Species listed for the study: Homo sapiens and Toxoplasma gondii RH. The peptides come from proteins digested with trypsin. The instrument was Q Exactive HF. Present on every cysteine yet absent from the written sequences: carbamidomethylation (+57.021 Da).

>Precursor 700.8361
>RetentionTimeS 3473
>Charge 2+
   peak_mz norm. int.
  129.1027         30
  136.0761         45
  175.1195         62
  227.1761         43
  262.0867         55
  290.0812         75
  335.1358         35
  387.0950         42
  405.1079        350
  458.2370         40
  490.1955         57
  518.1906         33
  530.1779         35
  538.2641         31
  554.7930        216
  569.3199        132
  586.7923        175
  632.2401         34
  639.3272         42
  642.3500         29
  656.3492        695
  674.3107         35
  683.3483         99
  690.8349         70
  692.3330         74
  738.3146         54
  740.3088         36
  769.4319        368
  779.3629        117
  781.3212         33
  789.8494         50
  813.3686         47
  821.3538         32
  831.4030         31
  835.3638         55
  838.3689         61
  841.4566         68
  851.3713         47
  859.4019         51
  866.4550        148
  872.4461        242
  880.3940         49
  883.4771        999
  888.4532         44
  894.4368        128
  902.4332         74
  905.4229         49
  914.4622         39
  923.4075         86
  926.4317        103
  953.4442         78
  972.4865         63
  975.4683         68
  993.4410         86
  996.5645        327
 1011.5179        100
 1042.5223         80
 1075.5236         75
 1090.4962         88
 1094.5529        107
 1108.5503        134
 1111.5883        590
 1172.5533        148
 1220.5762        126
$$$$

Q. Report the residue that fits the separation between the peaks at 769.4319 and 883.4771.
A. Observed 114.0452, residue mass 114.0429, matched to asparagine (N).

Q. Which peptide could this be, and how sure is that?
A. CEDINISGSLHR 0.99

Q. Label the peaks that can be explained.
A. y1 (175.1195), a2 (262.0867), b2 (290.0812), b3-H2O (387.0950), b3 (405.1079), a4 (490.1955), b4 (518.1906), y5 (569.3199), b5 (632.2401), y6-NH3 (639.3272), y6 (656.3492), y7 (769.4319), y8-NH3 (866.4550), y8 (883.4771), y9 (996.5645), y10-NH3 (1094.5529), y10 (1111.5883)

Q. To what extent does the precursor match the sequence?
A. Calculated m/z 700.8330 implies an error of +4.4 ppm.

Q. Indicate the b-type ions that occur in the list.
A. b2, b3, b4 and b5.

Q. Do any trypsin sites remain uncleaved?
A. Missed sites: 0.